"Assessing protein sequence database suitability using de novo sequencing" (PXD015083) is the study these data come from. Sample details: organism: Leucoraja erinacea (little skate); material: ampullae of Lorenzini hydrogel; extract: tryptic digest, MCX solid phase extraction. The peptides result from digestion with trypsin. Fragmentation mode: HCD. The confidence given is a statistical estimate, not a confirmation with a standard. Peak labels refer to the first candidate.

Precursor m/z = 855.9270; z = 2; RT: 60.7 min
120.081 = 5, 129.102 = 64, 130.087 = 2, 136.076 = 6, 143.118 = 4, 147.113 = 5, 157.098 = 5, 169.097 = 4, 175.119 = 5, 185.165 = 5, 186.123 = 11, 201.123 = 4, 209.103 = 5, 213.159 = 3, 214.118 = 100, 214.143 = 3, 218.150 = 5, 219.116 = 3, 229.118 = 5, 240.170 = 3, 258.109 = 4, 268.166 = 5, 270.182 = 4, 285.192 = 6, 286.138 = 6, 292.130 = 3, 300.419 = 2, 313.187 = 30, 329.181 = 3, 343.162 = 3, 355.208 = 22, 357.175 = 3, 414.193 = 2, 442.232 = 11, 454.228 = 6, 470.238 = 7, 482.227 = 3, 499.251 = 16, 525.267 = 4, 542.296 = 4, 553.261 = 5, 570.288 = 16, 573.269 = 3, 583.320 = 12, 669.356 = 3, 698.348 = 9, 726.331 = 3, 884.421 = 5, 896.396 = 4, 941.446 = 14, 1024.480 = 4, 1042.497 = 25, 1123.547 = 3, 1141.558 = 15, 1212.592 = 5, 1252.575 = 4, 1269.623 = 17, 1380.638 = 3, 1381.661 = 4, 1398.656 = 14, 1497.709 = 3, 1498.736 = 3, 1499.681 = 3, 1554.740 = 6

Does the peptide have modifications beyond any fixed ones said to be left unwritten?
Yes, this peptide carries carbamidomethylation on the N-terminus.

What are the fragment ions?
y1 at 147.113, y2 at 218.150, y3 at 355.208, y4 at 470.238, y5 at 583.320, y6 at 698.348, y7 at 884.421, y8 at 941.446, y9 at 1042.497, y10 at 1141.558, y11 at 1212.592, y12 at 1269.623, y13 at 1398.656, y15 at 1554.740, b1 at 157.098, b2 at 214.118, b3 at 313.187, b4 at 442.232, b5 at 499.251, b6 at 570.288, b7 at 669.356, y1-NH3 at 130.087, y2-NH3 at 201.123, y9-H2O at 1024.480, y10-H2O at 1123.547, y13-H2O at 1380.638, a1 at 129.102, a2 at 186.123, a3 at 285.192, a6 at 542.296, int(HA) at 209.103, int(VE) at 229.118, int(EGA) at 258.109, int(GVE) at 286.138, int(GAVT) at 329.181, int(GVEG) at 343.162, int(VEGA) at 357.175

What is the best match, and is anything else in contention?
{"(cam)-VGVEGAVTGWDLDHAK": "90%"}

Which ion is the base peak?
m/z 214.118 is due to b2, that is, the first 2 residues (VG), charge 1+.

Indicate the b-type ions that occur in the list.
b1, b2, b3, b4, b5, b6 and b7.

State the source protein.
Haptoglobin (J7FHC4, Leucoraja erinaceus), residues 299 to 314.

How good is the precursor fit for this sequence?
From the calculated m/z, 855.9259, an error of +1.3 ppm follows.